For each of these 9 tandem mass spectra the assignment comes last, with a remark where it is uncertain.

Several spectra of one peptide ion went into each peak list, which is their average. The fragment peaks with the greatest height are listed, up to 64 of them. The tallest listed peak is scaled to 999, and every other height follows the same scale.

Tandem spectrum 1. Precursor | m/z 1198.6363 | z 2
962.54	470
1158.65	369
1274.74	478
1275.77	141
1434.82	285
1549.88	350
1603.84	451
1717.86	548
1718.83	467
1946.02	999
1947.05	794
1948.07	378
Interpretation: (itraq8)-ELETAGGPVDLTDDLDK(itraq8)
Confidence in the match: 0.90
Next best: none
Chemical formula: C89[13C]14H170N24[15N]2O38
Cleavages seen: 4 of 16
From protein: Plastid-lipid-associated protein 6, chloroplastic (PAP6, Q9LW57)
Protein positions: 118-134
Organism: Arabidopsis thaliana
Identified fragments:
b7 962.54
b9 1158.65
y10 1434.82
b14 1717.86
b14 M+1 1718.83
b16 1946.02
b16 M+1 1947.05

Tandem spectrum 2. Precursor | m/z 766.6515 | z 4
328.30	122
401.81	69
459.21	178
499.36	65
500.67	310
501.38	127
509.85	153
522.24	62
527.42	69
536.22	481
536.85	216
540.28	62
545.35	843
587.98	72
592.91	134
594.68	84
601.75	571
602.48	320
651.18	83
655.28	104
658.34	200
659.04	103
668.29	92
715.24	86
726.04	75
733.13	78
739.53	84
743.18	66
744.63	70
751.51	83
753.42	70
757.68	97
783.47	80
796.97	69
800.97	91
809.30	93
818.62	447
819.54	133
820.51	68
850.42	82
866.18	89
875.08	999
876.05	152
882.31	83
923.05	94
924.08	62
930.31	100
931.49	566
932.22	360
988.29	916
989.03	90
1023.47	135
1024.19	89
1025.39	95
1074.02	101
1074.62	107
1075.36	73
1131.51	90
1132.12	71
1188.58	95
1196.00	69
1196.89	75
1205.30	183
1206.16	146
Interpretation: (itraq8)-GHGVFDTALIINGYLYELDQHLDR
Confidence in the match: 0.99
Next best: none
Chemical formula: C132[13C]7H211N36[15N]O41
Cleavages seen: 16 of 23
From protein: D-amino-acid transaminase, chloroplastic (DAAT, Q8L493)
Protein positions: 105-128
Organism: Arabidopsis thaliana
Identified fragments:
b4(2+) 328.30
b5(2+) 401.81
b6(2+) 459.21
b2 499.36
b7(2+) 509.85
y4-H2O 522.24
y4 540.28
b8(2+) 545.35
b9(2+) 601.75
b4 655.28
b10(2+) 658.34
y5 668.29
b11(2+) 715.24
y11(2+) 733.13
y6 783.47
y13(2+) 818.62
y14(2+) 875.08
b14(2+) 882.31
y15(2+) 931.49
y16(2+) 988.29
y17(2+) 1023.47
y8 1025.39
y18(2+) 1074.02
y19(2+) 1131.51
y9 1188.58
y20(2+) 1205.30

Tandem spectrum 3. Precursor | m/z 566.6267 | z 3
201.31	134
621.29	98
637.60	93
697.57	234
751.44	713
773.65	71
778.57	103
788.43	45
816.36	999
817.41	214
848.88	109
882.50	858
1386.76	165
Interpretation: (itraq8)-VTDMMYDLIHR
Confidence in the match: 0.90
Next best: none
Chemical formula: C67[13C]7H120N19[15N]O21S2
Cleavages seen: 4 of 10
From protein: Bifunctional aspartokinase/homoserine dehydrogenase 1, chloroplastic (AKHSDH1, Q9SA18)
Protein positions: 125-135
Organism: Arabidopsis thaliana
Identified fragments:
b8(2+) 637.60
b4 751.44
y6 816.36
y6 M+1 817.41
b5 882.50
b9 1386.76

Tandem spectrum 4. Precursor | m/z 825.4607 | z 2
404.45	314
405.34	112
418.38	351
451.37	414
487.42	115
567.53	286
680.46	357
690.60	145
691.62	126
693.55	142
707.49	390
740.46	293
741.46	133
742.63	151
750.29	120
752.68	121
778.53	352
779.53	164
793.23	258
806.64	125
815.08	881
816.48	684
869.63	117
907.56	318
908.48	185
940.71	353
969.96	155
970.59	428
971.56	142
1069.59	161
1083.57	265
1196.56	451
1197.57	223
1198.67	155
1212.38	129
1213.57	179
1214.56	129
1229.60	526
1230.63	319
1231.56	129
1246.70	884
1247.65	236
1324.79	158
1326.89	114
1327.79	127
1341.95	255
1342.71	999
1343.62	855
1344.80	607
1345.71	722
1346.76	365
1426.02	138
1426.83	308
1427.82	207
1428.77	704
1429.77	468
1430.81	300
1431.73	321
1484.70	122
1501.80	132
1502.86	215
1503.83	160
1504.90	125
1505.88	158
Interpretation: (itraq8)-VYIGSC(cam)TGGK(itraq8)
Confidence in the match: 0.90
Next best: none
Chemical formula: C58[13C]14H120N18[15N]2O21S
Cleavages seen: 4 of 9
From protein: 3-isopropylmalate dehydratase large subunit, chloroplastic (IIL1, Q94AR8)
Protein positions: 371-380
Organism: Arabidopsis thaliana
Identified fragments:
b1 404.45
b1 M+1 405.34
y1 451.37
b2 567.53
b3 680.46
p-H2O(2+) 816.48
y7 970.59
y7 M+1 971.56
y8 1083.57
y9 1246.70
y9 M+1 1247.65

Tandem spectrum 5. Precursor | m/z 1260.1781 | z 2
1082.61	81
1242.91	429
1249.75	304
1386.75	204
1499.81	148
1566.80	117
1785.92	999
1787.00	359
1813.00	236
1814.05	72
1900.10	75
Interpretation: (itraq8)-STELPSTLDSTFVEAWK(itraq8)
Confidence in the match: 0.60
Next best: none
Identified fragments:
y9 1386.75
y10 1499.81
b12-NH3 1566.80

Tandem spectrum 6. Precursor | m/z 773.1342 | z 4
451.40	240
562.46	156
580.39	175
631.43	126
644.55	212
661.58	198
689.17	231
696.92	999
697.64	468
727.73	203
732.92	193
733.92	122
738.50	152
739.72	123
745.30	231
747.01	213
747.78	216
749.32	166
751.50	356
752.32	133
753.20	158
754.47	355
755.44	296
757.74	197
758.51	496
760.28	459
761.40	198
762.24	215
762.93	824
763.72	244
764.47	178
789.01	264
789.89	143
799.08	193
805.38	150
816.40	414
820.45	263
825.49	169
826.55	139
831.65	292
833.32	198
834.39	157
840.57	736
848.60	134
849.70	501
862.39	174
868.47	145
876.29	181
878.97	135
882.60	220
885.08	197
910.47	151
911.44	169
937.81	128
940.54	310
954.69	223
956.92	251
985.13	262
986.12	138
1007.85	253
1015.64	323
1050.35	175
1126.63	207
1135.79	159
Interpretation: (itraq8)-C(cam)ELIDEEQAFGVIVDHANTPDGLSR
Confidence in the match: 0.90
Next best: none
Chemical formula: C125[13C]7H209N36[15N]O46S
Cleavages seen: 6 of 24
From protein: UDP-N-acetylmuramoyl-L-alanyl-D-glutamate--2,6-diaminopimelate ligase MurE homolog, chloroplastic (MURE, F4I3P9)
Protein positions: 581-605
Organism: Arabidopsis thaliana
Identified fragments:
y13(2+) 697.64
y7 745.30
b4 820.45
b12(2+) 848.60
y16(2+) 849.70
y17(2+) 885.08
b14(2+) 954.69
y21(2+) 1135.79

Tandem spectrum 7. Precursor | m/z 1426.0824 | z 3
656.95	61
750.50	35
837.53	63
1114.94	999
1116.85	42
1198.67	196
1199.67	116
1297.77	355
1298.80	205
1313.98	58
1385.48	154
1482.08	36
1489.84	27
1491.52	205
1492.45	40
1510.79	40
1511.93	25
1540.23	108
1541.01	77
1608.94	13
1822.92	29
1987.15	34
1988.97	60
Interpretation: (itraq8)-VAASGFYVVVPDYFGGDPYNPSNQDRPIPVWIK(itraq8)
Confidence in the match: 0.90
Next best: none
Chemical formula: C187[13C]14H295N47[15N]2O54
Cleavages seen: 7 of 32
Identified fragments:
y8(2+) 656.95
y3 750.50
b6 837.53
y16(2+) 1114.94
b9 1198.67
b9 M+1 1199.67
b10 1297.77
b10 M+1 1298.80
y24(2+) 1540.23
y29(2+) 1822.92

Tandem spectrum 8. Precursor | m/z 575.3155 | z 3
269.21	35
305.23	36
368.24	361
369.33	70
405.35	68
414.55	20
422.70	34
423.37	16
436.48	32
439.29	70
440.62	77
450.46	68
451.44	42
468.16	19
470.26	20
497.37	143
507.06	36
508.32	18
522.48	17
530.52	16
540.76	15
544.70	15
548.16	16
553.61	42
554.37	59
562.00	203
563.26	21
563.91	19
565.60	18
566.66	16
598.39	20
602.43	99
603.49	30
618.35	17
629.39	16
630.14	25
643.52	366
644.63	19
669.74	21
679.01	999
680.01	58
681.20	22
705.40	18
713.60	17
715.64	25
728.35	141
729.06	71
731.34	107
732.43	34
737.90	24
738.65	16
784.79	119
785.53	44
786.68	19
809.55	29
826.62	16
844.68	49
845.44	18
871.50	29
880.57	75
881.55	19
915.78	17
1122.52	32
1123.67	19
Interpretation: (itraq8)-YGGVGAAIEYAVLH
Confidence in the match: 0.99
Next best: none
Chemical formula: C73[13C]7H122N19[15N]O22
Cleavages seen: 8 of 13
From protein: Beta carbonic anhydrase 1, chloroplastic (BCA1, P27140)
Protein positions: 203-216
Organism: Arabidopsis thaliana
Identified fragments:
y2 269.21
y3 368.24
y3 M+1 369.33
y7(2+) 422.70
y4 439.29
a2 or b8(2+) 497.37
a3 554.37
b9(2+) 562.00
y5 602.43
y5 M+1 603.49
b10(2+) 643.52
b11(2+) 679.01
b12(2+) 728.35
y6 731.34
y6 M+1 732.43
b13(2+) 784.79
b6 809.55
b7 880.57
b7 M+1 881.55
b9 1122.52
b9 M+1 1123.67

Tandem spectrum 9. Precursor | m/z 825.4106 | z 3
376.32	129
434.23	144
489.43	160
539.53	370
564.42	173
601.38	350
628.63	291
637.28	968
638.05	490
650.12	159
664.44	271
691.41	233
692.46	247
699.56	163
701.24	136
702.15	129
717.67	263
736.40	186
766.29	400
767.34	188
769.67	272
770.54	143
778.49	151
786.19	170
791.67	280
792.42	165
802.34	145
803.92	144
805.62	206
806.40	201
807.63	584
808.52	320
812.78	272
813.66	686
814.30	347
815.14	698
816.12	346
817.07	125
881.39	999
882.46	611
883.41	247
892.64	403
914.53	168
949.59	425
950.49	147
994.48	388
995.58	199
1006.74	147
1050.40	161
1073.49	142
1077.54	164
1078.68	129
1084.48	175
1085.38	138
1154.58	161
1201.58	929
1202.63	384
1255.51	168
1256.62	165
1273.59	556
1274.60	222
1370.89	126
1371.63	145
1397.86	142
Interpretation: (itraq8)-AIEVSGPDGAPVQGNSGGGGSSGGR
Confidence in the match: 0.90
Next best: none
Chemical formula: C93[13C]7H164N33[15N]O39
Cleavages seen: 8 of 24
From protein: Cold shock domain-containing protein 4 (CSP4, Q38896)
Protein positions: 75-99
Organism: Arabidopsis thaliana
Identified fragments:
y4 or b1 376.32
b2 489.43
y13(2+) 539.53
y15-H2O(2+) 628.63
y15(2+) 637.28
y9 691.41
b12(2+) or b4-H2O 699.56
b4 717.67
y10 778.49
y19(2+) 807.63
y11 or b16(2+) 892.64
y12 or b18(2+) 949.59
b20(2+) 1006.74
b21(2+) or y24(2+) 1050.40
y13 1077.54
y13 M+1 1078.68
b10 1201.58
b10 M+1 1202.63
y15 1273.59
y15 M+1 1274.60
b12 1397.86

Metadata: Sample from Arabidopsis thaliana. Ion dissociation was performed by CID. The fragment scans are low resolution (about ±0.5 m/z).